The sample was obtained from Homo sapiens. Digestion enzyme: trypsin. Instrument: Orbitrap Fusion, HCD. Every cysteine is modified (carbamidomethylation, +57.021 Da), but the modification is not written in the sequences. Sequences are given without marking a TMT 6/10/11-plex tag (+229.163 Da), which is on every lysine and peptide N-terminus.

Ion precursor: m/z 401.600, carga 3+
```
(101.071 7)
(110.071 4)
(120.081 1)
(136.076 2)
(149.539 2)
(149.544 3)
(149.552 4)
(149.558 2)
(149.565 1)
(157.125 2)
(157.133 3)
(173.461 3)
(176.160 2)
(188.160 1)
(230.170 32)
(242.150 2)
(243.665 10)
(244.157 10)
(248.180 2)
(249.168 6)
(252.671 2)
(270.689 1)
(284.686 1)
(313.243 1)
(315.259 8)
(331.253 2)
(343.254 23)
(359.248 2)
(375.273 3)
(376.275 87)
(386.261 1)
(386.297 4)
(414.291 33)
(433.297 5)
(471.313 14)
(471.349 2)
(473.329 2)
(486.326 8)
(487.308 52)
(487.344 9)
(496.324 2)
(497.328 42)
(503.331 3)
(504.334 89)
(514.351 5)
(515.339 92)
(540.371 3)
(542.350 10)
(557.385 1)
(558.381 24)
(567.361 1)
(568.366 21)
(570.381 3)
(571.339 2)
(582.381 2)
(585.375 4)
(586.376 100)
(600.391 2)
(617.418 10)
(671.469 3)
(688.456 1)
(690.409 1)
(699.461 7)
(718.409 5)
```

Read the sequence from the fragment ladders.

The precursor is at m/z 401.600, its charge is 3+, and its neutral mass is 1201.778 Da.

y ladder as read from the C-terminus, with water plus a proton (19.018) as the base:
y1 376.275: +357.257 = K(+229.16)
y2 504.334: +128.059 = Q
y3 617.418: +113.084 = L/I
y4 688.456: +71.038 = A
How far from the last y ion to MH+? 514.33 = tentatively V + W, after taking off the terminal +229.16, order unknown

b ions read from the N-terminal end; the starting point is a proton (1.007):
b1 343.254: +342.247 = L/I with the terminal +229.16
b2 414.291: +71.037 = A
b3 515.339: +101.048 = T
b4 586.376: +71.037 = A
b5 699.461: +113.085 = L/I
Spacing between the final b ion and MH+ minus water: 485.31 = tentatively K(+229.16) + Q, order unknown

The peptide comes out as LATALQK, calculated mass 1201.780 Da. The masses do not tell L from I, so that choice is not read from the ladders.

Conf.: 98%
Fragment matches:
101.071	Imm-Q
230.170	tag ion
242.150	internal LQ
244.157	y2-NH3++
252.671	y2++
315.259	a1
343.254	b1
359.248	y1-NH3
376.275	y1
386.297	a2
414.291	b2
486.326	y2-H2O
487.308	y2-NH3
487.344	a3
497.328	b3-H2O
504.334	y2
515.339	b3
558.381	a4
568.366	b4-H2O
586.376	b4
600.391	y3-NH3
617.418	y3
671.469	a5
688.456	y4
699.461	b5